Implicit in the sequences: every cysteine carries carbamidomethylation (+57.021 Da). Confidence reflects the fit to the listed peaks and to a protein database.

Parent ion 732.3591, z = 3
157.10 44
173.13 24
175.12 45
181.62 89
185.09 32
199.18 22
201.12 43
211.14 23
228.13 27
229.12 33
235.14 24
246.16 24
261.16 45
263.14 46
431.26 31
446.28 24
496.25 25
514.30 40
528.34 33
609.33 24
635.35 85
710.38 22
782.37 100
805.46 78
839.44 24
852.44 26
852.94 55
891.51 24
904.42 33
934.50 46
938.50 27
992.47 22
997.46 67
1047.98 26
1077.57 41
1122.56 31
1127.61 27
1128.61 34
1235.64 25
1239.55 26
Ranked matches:
* NPNAVLTFVDDNLSQEYQK | very likely
PTMs: none
Elemental formula: C96H147N25O34
Intensity explained: 16%
Backbone bonds with an ion: 5 of 18
Precursor neutral mass: 2194.055 Da
What each peak is:
782.37 y6
1239.55 y10
496.25 b5
609.33 b6
710.38 b7
839.44 b8-18
938.50 b9-18
Probable second peptide in the scan: GIGMGNLGPAGM(ox)GMEGIGFGINK [z=3] - b3 228.13, y2 261.16, y4 431.26, y6 635.35, y8 805.46, y9 934.50, y11 1122.56

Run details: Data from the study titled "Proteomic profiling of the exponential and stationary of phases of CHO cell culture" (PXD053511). Sample species: Cricetulus griseus. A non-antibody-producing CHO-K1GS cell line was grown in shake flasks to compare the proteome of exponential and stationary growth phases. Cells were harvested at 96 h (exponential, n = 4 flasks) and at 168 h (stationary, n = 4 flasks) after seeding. Experimental condition: strain: CHO-K1GS (non-antibody producing); material: cell pellet; medium: CD FortiCHO with 4 mM L-glutamine; treatment: cycloheximide before harvest; dose: 100 µg/ml for 5 min; time: 96 h (exponential phase). Enzyme used for proteolysis: trypsin. Note that the data were acquired on Orbitrap Eclipse with HCD fragmentation.